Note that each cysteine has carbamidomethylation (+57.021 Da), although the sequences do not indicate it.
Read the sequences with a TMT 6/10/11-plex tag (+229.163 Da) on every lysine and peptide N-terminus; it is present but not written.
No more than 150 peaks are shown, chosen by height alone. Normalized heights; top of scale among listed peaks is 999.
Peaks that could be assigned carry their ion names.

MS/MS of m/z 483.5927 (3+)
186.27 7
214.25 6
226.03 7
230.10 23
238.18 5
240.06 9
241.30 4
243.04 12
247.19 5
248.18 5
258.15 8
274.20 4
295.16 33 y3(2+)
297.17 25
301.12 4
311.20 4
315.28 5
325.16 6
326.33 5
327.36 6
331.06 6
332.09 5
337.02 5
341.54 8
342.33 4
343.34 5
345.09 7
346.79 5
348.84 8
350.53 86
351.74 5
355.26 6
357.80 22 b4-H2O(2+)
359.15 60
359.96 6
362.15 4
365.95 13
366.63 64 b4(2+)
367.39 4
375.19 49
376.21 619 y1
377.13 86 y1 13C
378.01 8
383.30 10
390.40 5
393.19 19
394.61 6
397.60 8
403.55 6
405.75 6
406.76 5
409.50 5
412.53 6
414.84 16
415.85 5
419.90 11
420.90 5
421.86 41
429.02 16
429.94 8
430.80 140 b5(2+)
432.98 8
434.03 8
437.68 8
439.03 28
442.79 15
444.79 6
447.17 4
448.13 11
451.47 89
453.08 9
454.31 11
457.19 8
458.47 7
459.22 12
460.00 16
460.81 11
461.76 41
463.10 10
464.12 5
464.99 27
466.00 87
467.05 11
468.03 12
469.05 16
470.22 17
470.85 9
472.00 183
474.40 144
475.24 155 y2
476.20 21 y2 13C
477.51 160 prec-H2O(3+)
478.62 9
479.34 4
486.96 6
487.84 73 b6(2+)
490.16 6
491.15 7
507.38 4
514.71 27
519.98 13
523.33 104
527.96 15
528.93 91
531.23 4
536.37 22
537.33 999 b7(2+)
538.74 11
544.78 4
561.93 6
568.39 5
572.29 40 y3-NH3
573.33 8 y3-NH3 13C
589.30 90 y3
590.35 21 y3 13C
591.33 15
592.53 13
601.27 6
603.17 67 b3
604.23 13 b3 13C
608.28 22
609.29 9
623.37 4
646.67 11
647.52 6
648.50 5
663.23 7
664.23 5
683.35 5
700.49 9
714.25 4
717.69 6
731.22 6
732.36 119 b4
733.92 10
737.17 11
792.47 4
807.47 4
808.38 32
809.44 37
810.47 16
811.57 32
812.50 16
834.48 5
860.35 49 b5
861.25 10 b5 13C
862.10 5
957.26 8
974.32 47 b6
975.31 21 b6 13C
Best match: EDEEQNVK (0.99)
Mods: only the fixed ones | Formula: C55[13C]8H103N13[15N]2O23 | Theoretical neutral mass: 1447.7560 Da | Precursor mass error: +0.2 ppm | Neutral mass: 1447.756 Da | Residues whose order the peaks leave open: E1-E3

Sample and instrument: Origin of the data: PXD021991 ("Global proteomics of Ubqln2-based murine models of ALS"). The study covers Homo sapiens and Mus musculus. Experimental condition: material: hippocampus; tmt channels: Ubqln2 knockout and wild type littermates mixed; method: TMT10-plex SPS-MS3, Orbitrap Fusion; fraction: 4. Cleavage enzyme: trypsin. The fragmentation method was CID. Fragment tolerance: 0.5 m/z.